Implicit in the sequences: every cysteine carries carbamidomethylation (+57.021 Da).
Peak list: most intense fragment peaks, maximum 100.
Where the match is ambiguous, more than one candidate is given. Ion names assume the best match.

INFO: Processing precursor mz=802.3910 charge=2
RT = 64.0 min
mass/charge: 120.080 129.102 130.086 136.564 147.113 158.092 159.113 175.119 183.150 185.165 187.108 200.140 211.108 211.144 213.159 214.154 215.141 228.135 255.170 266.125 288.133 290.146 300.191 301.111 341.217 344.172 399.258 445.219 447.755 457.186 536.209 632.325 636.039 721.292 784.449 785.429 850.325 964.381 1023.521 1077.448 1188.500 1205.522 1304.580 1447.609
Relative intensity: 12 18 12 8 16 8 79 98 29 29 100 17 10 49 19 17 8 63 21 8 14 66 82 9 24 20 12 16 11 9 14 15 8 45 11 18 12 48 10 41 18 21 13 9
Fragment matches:
175.119 → y1 +R
290.146 → y2 +D
536.209 → y4 +MD
721.292 → y6 +GQ
850.325 → y7 +E
964.381 → y8 +N
1077.448 → y9 +I
1205.522 → y10 +Q
1304.580 → y11 +V
187.108 → b2 +SV
300.191 → b3 +I
399.258 → b4 +V
158.092 → y1-NH3
1188.500 → y10-NH3
159.113 → a2
185.165 → internal VI-CO
200.140 → internal VQ-CO
213.159 → internal VI
228.135 → internal VQ
301.111 → internal NEG
341.217 → internal IVQ
ID: SVIVQINEGQMDDR, probability 0.99
Modifications: none
Mass error: +0.2 ppm
Share of listed intensity explained: 70%
Source protein: Ribosomal RNA small subunit methyltransferase E (PMI0341, B4EUS3)
Residues: 61-74
Neutral mass: 1602.767 Da

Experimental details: Species in the dataset: Candida albicans and Proteus mirabilis HI4320. Experimental condition: strain: HI4320; medium: KBM cell culture medium; treatment: none (unconditioned medium); time: 5 h. The enzyme used for digestion was trypsin. The mass spectrometer used for acquisition was Q Exactive HF.